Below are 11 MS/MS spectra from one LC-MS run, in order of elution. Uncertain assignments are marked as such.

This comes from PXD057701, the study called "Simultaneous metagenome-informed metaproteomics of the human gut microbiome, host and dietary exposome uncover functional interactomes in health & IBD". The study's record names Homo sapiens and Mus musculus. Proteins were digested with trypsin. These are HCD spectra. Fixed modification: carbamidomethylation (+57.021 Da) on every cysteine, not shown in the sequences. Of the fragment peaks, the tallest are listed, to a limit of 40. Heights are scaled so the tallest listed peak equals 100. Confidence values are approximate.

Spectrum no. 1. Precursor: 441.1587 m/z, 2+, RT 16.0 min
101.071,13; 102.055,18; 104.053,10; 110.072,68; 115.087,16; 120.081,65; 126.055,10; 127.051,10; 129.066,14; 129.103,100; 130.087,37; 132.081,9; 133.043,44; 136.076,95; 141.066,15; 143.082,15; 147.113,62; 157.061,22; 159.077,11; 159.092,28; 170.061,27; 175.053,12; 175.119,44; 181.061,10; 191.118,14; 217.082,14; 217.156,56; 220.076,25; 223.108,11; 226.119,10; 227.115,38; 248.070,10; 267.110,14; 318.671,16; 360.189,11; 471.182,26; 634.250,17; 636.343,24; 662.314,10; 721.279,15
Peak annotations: 227.115 [y2 +HA] | 471.182 [y4 +DE] | 634.250 [y5 +Y] | 721.279 [y6 +S] | 248.070 [b2 +CS] | 133.043 [a1] | 220.076 [a2] | 102.055 [immonium E] | 110.072 [immonium H] | 136.076 [immonium Y]
Likeliest peptide: CSYDEHA, 75%

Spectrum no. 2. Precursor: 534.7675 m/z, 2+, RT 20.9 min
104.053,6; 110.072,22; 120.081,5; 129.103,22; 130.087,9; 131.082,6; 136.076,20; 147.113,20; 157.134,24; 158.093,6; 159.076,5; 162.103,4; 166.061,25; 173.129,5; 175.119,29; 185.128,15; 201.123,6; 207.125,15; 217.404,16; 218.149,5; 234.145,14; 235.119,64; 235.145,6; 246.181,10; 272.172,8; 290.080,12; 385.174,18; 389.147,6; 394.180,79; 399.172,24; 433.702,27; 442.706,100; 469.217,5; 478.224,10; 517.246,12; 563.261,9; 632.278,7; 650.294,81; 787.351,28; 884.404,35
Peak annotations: 175.119 [y1 +R] | 563.261 [y4 +EQM] | 650.294 [y5 +S] | 787.351 [y6 +H] | 394.180 [y6^2] | 884.404 [y7 +P] | 442.706 [y7^2] | 478.224 [y8^2 +A] | 185.128 [b2 +LA] | 158.093 [y1-17] | 632.278 [y5-18] | 385.174 [y6-18^2] | 433.702 [y7-18^2] | 469.217 [y8-18^2] | 157.134 [a2] | 207.125 [int. PH-28] | 235.119 [int. PH] | 389.147 [int. EQM] | 104.053 [immonium M] | 110.072 [immonium H]
Likeliest peptide: LAPHSEQMR, 99%

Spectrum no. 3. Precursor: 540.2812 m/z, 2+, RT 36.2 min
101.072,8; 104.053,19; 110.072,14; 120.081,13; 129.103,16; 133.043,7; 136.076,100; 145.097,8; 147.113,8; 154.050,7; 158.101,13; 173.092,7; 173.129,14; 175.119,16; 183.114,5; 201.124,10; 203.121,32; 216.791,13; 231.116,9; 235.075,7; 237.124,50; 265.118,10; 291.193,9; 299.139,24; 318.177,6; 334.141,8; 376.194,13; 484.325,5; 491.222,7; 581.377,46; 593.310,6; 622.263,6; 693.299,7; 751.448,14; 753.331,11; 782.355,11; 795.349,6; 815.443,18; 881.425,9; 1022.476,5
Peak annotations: 175.119 [y1 +R] | 484.325 [y4 +PIV] | 581.377 [y5 +P] | 291.193 [y5^2] | 815.443 [y7 +SM(+15.99)] | 265.118 [b2 +TY] | 693.299 [b6] | 751.448 [y7-64] | 334.141 [b3-18] | 237.124 [a2] | 235.075 [int. SM(+15.99)] | 104.053 [immonium M] | 136.076 [immonium Y]
Likeliest peptide: TYSM(+15.99)PPIVR, 99%

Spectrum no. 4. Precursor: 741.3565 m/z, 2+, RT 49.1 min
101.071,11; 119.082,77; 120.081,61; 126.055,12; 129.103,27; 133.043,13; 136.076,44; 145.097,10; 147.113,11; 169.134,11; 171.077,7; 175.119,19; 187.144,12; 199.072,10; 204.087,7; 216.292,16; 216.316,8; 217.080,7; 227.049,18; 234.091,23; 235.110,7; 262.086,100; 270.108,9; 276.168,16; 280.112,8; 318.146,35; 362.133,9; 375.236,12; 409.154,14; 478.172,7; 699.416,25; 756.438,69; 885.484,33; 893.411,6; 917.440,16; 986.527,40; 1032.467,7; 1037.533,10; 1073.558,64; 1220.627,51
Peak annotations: 175.119 [y1 +R] | 276.168 [y2 +T] | 375.236 [y3 +V] | 699.416 [y6 +PNL] | 756.438 [y7 +G] | 885.484 [y8 +E] | 986.527 [y9 +T] | 1073.558 [y10 +S] | 1220.627 [y11 +F] | 262.086 [b2 +TC] | 409.154 [b3 +F] | 478.172 [b4-18] | 234.091 [a2] | 235.110 [int. FS] | 120.081 [immonium F] | 133.043 [immonium C(cam)]
Likeliest peptide: TCFSTEGPNLVTR, 99%

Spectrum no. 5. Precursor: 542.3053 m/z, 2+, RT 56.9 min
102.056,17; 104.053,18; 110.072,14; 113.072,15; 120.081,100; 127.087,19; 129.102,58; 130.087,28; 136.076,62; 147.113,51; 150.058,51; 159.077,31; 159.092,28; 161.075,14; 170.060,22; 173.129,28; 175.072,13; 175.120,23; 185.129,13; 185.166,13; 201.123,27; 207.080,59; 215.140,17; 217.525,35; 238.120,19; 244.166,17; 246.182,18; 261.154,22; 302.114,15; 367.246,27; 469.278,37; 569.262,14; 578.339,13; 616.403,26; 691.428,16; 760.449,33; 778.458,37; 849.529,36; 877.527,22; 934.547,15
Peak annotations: 150.058 [y1 +M] | 207.080 [y2 +G] | 367.246 [b3 +RPI] | 578.339 [b6 +PGG] | 691.428 [b7 +L] | 778.458 [b8 +S] | 877.527 [b9 +V] | 934.547 [b10 +G] | 760.449 [b8-18] | 849.529 [a9] | 104.053 [immonium M]
Likeliest peptide: RPIPGGLSVGM, 99%

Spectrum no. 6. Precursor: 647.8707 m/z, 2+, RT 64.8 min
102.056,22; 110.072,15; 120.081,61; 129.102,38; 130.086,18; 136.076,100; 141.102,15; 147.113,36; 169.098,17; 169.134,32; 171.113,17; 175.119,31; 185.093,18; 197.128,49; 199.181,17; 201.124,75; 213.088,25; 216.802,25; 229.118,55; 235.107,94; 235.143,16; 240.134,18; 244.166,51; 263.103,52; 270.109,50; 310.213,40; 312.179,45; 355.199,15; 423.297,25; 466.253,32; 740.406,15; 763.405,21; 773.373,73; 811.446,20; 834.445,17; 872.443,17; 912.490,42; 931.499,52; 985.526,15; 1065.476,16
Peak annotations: 175.119 [y1 +R] | 773.373 [y7] | 872.443 [y8 +V] | 985.526 [y9 +L] | 197.128 [b2 +PV] | 310.213 [b3 +I] | 423.297 [b4 +L] | 169.134 [a2]
Likeliest peptide: PVILVPGCLGNR, 90%

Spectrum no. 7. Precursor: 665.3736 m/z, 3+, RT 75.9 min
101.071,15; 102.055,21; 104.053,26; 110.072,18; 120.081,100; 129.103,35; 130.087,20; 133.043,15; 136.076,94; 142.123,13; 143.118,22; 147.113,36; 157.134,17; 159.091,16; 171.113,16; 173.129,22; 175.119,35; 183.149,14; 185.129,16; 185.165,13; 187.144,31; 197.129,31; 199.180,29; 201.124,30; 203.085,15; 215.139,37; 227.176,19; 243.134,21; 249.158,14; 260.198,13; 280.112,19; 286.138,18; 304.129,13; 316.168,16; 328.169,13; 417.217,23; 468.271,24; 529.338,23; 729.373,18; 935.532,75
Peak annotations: 147.113 [y1 +K] | 529.338 [y5] | 935.532 [y9] | 468.271 [y9^2] | 215.139 [b2 +IT] | 417.217 [b4 +MA] | 129.103 [y1-18] | 130.087 [y1-17] | 197.129 [b2-18] | 328.169 [b3-18] | 187.144 [a2] | 316.168 [int. MAL] | 102.055 [immonium E] | 104.053 [immonium M] | 110.072 [immonium H]
Likeliest peptide: ITMALLESSLPATHPVVSK, 90%

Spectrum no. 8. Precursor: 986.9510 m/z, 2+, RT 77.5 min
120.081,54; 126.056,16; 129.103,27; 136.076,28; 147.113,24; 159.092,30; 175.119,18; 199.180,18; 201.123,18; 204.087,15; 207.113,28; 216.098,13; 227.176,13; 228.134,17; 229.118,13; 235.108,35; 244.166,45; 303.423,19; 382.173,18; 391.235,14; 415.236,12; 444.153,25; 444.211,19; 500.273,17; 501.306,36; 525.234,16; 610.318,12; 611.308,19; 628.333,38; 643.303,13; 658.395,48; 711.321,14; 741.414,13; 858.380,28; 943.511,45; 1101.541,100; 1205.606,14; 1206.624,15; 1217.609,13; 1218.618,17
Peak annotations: 147.113 [y1 +K] | 244.166 [y2 +P] | 391.235 [y3 +F] | 658.395 [y6 +PVA] | 1101.541 [y10] | 235.108 [b2 +SF] | 382.173 [b3 +F] | 129.103 [y1-18] | 207.113 [a2] | 415.236 [int. PVAF] | 444.153 [int. PCAD] | 120.081 [immonium F]
Likeliest peptide: SFFSGSCVPCADPVAFPK, 90%

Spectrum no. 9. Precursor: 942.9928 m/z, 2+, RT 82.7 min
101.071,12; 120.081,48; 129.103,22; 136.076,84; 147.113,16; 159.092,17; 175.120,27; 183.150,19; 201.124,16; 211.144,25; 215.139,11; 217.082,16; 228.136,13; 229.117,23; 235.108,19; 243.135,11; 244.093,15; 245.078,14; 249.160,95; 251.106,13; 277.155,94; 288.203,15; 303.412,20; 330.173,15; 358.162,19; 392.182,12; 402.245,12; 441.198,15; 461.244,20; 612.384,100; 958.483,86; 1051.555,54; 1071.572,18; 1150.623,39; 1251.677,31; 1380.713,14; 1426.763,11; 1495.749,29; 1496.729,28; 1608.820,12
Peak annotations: 175.120 [y1 +R] | 288.203 [y2 +L] | 402.245 [y3 +N] | 612.384 [y5 +PL] | 1051.555 [y9] | 1150.623 [y10 +V] | 1251.677 [y11 +T] | 1380.713 [y12 +E] | 1495.749 [y13 +D] | 1608.820 [y14 +I] | 277.155 [b2 +LY] | 249.160 [a2] | 183.150 [int. IP-28] | 201.124 [int. TV] | 211.144 [int. IP] | 217.082 [int. DE-28] | 228.136 [int. LN] | 229.117 [int. ID] | 245.078 [int. DE] | 358.162 [int. IDE] | 392.182 [int. YID] | 136.076 [immonium Y]
Likeliest peptide: LYIDETVNDN(-17.03)IPLNLR, 35%; alternatively LYIDETVN(-17.03)DNIPLNLR, 35%

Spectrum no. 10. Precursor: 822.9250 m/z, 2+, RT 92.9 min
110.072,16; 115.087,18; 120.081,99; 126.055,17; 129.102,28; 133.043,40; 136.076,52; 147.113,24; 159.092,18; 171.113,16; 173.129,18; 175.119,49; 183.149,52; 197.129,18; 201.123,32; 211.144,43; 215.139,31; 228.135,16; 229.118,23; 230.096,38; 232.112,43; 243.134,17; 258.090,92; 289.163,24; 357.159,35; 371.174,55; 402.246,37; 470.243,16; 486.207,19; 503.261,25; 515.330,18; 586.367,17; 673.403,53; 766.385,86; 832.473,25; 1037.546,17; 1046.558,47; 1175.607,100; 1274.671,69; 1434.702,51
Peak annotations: 175.119 [y1 +R] | 289.163 [y2 +N] | 402.246 [y3 +L] | 515.330 [y4 +I] | 586.367 [y5 +A] | 673.403 [y6 +S] | 1046.558 [y9 +D(-18.01)YL] | 1175.607 [y10 +E] | 1274.671 [y11 +V] | 1434.702 [y12 +C] | 766.385 [y13^2 +P] | 211.144 [b2 +LP] | 371.174 [b3 +C] | 470.243 [b4 +V] | 183.149 [a2] | 173.129 [int. LS-28] | 201.123 [int. LS] | 228.135 [int. LN] | 229.118 [int. VE] | 230.096 [int. PC-28] | 258.090 [int. PC] | 357.159 [int. PCV] | 133.043 [immonium C(cam)] | 136.076 [immonium Y]
Likeliest peptide: LPCVED(-18.01)YLSAILNR, 85%

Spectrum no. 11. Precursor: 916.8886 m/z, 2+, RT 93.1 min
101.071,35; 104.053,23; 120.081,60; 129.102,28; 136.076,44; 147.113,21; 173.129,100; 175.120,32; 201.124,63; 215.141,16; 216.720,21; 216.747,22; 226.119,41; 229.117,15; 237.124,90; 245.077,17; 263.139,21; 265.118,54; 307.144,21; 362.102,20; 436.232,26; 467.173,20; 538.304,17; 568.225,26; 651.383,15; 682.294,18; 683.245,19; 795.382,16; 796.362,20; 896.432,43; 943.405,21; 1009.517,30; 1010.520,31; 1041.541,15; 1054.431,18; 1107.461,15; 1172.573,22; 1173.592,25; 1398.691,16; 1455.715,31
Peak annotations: 147.113 [y1 +K] | 307.144 [y2 +C] | 467.173 [y3 +C] | 568.225 [y4 +T] | 683.245 [y5 +D] | 943.405 [y7 +FL] | 201.124 [b2 +TV] | 129.102 [y1-18] | 1054.431 [y8-17] | 173.129 [a2] | 101.071 [immonium Q] | 104.053 [immonium M] | 120.081 [immonium F]
Likeliest peptide: TVMDD(-18.01)FAQFLDTCCK, 40%; alternatively TVMD(-18.01)DFAQFLDTCCK, 40%